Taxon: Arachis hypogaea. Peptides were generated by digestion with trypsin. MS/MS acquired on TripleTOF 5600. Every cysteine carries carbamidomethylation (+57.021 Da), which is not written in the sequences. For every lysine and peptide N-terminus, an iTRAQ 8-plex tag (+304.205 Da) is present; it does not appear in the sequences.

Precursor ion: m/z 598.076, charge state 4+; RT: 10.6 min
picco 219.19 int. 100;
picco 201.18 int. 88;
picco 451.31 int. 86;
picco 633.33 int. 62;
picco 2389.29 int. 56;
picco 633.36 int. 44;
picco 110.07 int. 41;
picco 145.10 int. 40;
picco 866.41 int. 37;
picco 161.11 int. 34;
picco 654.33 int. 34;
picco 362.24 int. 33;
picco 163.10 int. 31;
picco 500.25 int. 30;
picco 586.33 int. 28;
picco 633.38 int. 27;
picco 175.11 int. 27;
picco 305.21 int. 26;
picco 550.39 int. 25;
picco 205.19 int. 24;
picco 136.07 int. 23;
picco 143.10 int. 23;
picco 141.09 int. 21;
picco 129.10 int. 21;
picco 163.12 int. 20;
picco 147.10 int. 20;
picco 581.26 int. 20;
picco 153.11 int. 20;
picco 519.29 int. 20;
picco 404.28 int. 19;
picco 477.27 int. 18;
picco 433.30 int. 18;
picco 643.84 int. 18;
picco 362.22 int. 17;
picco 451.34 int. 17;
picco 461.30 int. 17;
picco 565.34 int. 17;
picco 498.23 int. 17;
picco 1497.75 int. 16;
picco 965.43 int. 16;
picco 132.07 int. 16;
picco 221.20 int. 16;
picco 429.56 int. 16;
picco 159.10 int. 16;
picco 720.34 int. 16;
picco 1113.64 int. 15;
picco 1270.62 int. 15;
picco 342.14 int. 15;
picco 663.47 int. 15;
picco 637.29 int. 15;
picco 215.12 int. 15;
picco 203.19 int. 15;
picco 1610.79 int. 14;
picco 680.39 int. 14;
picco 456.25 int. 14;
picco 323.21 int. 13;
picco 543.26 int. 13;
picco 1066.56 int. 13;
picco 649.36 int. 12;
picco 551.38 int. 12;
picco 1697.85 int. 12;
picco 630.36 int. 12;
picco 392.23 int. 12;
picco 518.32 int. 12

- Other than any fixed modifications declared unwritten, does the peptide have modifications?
  No modifications to list.

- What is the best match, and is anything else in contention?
  GVGDERPRDPDEVLVK
Posterior probability: 99%

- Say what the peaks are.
  451.31	y1
633.36	b4
362.24	b1
500.25	b11 3+
586.33	b8 2+
550.39	y2
581.26	PRDPD internal
433.30	a2
643.84	b9 2+
461.30	b2
429.56	b9 3+
663.47	y3
1610.79	b12-NH3
543.26	b12 3+
518.32	b3

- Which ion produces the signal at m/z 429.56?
  m/z 429.56 is identified as b9 3+, representing the first 9 residues (GVGDERPRD), charge 3+.

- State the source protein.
  peptidylprolyl isomerase (Ahy_A06g030833, A0A445CXL3), residues 158 to 173; number of other genes with the same peptide: 1.

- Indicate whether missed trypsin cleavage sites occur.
  The sequence shows 1: after R8.

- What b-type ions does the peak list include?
  b1, b2, b3, b4, b8, b9, b11 and b12.